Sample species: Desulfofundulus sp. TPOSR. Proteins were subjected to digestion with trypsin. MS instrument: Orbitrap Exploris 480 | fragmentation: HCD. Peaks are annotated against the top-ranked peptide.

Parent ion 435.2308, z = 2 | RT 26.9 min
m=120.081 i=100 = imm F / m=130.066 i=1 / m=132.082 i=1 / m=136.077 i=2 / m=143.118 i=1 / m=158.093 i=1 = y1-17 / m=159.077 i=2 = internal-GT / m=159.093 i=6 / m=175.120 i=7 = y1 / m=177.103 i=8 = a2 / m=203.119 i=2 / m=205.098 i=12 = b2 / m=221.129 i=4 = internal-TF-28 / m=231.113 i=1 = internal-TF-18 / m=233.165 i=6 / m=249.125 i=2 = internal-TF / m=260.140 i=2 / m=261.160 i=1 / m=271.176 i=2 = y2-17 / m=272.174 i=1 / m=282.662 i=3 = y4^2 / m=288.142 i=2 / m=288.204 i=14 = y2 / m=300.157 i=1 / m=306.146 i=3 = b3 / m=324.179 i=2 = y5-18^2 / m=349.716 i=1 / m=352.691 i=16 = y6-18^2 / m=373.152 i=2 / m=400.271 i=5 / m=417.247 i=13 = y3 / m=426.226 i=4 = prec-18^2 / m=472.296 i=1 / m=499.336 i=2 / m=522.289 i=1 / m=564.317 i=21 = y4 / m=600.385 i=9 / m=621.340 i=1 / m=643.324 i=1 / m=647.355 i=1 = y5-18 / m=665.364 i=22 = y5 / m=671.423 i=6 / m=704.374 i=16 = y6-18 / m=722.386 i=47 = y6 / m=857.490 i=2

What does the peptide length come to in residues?
7 residues in total.

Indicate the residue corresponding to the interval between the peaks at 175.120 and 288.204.
Here the gap is 113.084, a match for leucine or isoleucine (L/I) with its residue mass of 113.084.

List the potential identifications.
FGTFEIR
Match confidence: 99%
Also possible: n/a